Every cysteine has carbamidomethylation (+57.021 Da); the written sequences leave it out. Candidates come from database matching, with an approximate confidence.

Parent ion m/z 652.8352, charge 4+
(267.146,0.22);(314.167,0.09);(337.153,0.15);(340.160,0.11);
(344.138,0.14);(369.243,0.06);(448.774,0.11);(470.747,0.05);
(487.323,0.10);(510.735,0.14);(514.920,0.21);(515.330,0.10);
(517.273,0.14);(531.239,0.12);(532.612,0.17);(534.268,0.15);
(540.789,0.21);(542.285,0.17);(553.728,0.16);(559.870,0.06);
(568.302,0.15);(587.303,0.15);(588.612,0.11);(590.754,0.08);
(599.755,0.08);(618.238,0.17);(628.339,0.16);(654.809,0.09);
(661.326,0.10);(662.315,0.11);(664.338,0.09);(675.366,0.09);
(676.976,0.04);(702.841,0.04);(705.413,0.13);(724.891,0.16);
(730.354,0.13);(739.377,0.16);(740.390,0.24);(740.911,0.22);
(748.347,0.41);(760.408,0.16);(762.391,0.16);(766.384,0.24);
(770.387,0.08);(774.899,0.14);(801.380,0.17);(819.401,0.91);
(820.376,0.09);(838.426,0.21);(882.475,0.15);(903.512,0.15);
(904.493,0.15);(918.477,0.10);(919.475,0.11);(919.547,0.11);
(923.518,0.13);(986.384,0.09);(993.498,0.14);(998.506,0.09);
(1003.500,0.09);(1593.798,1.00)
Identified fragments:
ion	m/z
y5	517.273
y7 +GS	661.326
y8 +S	748.347
y9 +A	819.401
y10 +V	918.477
b3 +IEA	314.167
b14++	740.390
b15 +N	1593.798
y8-H2O	730.354
y9-H2O	801.380
y11-NH3	998.506
y10 M+1	919.475
Candidate: IEADGKFPHLLSNGNPVASGSLDGGR 0.90
Explained intensity: 35%; Protein: Aminopeptidase N (pepN, P37893); Position in protein: 148-173; Observed mass: 2607.312 Da

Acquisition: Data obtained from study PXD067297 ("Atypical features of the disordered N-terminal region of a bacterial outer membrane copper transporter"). Derived from Caulobacter vibrioides NA1000. Conditions of this sample: strain: NA1000; medium: PYE. Peptides were produced with trypsin as the protease. The peptides were measured on timsTOF Pro.